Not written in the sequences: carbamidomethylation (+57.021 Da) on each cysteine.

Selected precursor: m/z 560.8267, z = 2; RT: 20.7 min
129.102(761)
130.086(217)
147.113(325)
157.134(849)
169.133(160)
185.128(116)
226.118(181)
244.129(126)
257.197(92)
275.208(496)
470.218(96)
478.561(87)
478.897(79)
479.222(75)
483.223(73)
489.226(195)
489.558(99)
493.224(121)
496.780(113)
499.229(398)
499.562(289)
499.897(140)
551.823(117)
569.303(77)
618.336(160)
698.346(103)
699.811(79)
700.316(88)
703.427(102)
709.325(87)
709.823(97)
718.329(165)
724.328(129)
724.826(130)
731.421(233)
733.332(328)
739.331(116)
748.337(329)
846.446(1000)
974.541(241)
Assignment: GRQYLLDKK, probability 99%
Modified residues: none
Precursor mass error: -1.1 ppm
Bonds covered: 4 of 8
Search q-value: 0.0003
From protein: Gamma-crystallin S (CRYGS, P06504)
Stretches of unproven order: G1-L5
Assignments:
y1 147.11
y2 275.21
b5 618.34
b6 731.42
b7 846.45
b8 974.54
y1-H2O 129.10
y1-NH3 130.09
y2-H2O 257.20
a6 703.43
prec-H2O²⁺ 551.82

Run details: Biological source: Bos taurus. The protease here was trypsin. Recorded with HCD fragmentation (instrument: Q Exactive Plus).